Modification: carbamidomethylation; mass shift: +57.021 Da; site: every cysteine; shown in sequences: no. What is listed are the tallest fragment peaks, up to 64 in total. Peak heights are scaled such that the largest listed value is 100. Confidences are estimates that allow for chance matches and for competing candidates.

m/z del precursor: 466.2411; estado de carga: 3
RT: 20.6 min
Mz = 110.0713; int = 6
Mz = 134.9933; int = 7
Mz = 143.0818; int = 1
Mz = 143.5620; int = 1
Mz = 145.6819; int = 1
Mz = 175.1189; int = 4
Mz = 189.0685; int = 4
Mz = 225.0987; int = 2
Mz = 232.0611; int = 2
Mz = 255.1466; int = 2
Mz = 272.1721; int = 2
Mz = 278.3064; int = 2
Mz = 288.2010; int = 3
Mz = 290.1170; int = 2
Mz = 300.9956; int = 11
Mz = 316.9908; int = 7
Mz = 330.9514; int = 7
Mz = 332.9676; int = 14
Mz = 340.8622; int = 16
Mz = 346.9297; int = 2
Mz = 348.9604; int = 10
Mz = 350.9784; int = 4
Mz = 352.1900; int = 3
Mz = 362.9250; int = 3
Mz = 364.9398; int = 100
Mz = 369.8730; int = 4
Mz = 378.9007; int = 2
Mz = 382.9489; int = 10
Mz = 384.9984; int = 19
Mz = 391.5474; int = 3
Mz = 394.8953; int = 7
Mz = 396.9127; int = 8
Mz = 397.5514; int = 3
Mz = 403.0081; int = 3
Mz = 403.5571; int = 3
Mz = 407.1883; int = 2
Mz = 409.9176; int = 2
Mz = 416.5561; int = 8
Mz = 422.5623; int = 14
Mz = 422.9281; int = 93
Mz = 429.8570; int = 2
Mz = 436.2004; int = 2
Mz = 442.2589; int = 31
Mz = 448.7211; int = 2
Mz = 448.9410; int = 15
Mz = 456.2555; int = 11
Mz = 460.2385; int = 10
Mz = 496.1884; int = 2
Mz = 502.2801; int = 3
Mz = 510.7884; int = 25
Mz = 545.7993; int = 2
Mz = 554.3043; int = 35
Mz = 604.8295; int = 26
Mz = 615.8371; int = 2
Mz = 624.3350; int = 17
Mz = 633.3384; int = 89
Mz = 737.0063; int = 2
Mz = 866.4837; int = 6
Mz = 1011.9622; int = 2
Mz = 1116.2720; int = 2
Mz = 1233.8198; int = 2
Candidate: MGTSHGITRPSPR (99%)
Modifications: none; Chemical formula: C57H97N21O18S; Calculated monoisotopic mass: 1395.7041 Da; Precursor error: -1.9 ppm; Protein: Coiled-coil domain-containing protein 6 (CCDC6, Q16204); Protein's organism: Homo sapiens; Observed mass: 1395.701 Da
Fragment assignments:
110.0713,immonium H
175.1189,y1
189.0685,b2
225.0987,internal-SH
255.1466,y2-NH3
272.1721,y2
290.1170,b3
369.8730,y10+++
403.5571,y11+++
422.5623,y12+++
442.2589,y8++
456.2555,y4
460.2385,prec-H2O+++
502.2801,y9-NH3++
510.7884,y9++
554.3043,y10++
604.8295,y11++
624.3350,y12-H2O++
633.3384,y12++
866.4837,y8-NH3

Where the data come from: The sample comes from Homo sapiens. Fragmentation by HCD.